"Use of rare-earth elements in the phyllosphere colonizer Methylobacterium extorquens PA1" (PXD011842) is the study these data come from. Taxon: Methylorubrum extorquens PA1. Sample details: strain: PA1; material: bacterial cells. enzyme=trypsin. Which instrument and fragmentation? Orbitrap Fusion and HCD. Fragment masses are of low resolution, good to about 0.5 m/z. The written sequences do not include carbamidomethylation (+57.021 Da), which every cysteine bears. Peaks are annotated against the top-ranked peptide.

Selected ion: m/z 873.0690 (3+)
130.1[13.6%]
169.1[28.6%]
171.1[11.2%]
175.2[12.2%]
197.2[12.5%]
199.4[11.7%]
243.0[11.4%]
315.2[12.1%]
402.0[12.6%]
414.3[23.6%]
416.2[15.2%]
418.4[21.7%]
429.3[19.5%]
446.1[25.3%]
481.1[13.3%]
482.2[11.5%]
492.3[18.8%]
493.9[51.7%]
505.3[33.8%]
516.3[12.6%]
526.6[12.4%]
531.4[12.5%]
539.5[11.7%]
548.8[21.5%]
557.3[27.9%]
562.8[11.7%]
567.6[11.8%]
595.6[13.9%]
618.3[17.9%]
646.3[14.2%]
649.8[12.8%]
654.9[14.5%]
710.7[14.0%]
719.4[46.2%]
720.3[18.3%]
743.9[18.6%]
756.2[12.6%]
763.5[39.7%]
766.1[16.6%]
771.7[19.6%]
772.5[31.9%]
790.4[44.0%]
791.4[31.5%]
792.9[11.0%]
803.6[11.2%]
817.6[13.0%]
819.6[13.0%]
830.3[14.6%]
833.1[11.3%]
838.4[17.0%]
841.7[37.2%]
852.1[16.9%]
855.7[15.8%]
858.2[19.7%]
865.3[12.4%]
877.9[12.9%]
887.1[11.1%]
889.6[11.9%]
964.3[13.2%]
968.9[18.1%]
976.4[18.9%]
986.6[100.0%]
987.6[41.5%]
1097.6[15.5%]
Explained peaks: {"y1": 175.2, "y4": 418.4, "y5": 505.3, "y6": 618.3, "y7": 719.4, "y8": 790.4, "y9": 889.6, "y10": 986.6, "y10(2+)": 493.9, "y16(2+)": 852.1, "b4": 414.3, "y11-NH3": 1097.6, "b2-H2O": 197.2, "a3": 315.2, "a6": 646.3, "y7 M+1": 720.3, "y10 M+1": 987.6}
Putative IDs:
1) VDQAMEALGCPSDEQPVATLSGGER, probability 99%
Chemical formula: C106H173N31O42S2
Monoisotopic mass: 2616.1796 Da
Mass error: +2.1 ppm
Matched intensity: 38%
Bonds covered: 10 of 24
From protein: Energy-dependent translational throttle protein EttA (ettA, A0A1S1P0Y7)
Organism: Methylorubrum extorquens
Neutral mass: 2616.185 Da